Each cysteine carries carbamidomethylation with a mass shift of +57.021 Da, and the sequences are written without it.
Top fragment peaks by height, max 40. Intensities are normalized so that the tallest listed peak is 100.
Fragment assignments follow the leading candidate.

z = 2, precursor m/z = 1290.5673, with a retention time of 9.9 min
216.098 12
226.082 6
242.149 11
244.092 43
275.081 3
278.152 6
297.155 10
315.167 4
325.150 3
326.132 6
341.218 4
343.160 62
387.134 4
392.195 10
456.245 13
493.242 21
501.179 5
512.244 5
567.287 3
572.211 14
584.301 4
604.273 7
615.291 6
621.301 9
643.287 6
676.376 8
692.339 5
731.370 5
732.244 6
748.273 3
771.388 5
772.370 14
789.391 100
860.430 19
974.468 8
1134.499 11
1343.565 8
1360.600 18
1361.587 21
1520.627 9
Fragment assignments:
216.098	a2
226.082	b2-18
242.149	internal LQ
244.092	b2
275.081	internal NC
278.152	y2
297.155	internal PAQ
315.167	a3
325.150	b3-18
326.132	b3-17
341.218	internal VLQ
343.160	b3
387.134	internal CPE
392.195	y3
456.245	b4
493.242	y4
501.179	internal NCPE
512.244	internal PAQTN
572.211	internal PECNA
584.301	b5
604.273	y5-17
621.301	y5
643.287	internal PAQTNM
692.339	y6
731.370	b6
772.370	y7-17
789.391	y7
860.430	y8
974.468	y9
1134.499	y10
1343.565	y12-17
1360.600	y12
1520.627	y13
Plausible peptides:
#1 NEVLQFNTNCPECNAPAQTNMK (99%)
PTMs: only the fixed ones; Formula: C105H166N32O38S3; Calculated monoisotopic mass: 2579.1203 Da; Mass error: -0.1 ppm; Matched intensity: 90%; Bond coverage: 16 of 21; Measured neutral mass: 2579.120 Da; Order taken from the database: N1-E2, N7-N9, P11-E12, M21-K22

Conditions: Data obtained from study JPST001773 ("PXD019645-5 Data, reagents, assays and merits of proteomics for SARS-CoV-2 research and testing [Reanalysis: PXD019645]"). Protease: trypsin. Instrument used: Orbitrap Fusion Lumos.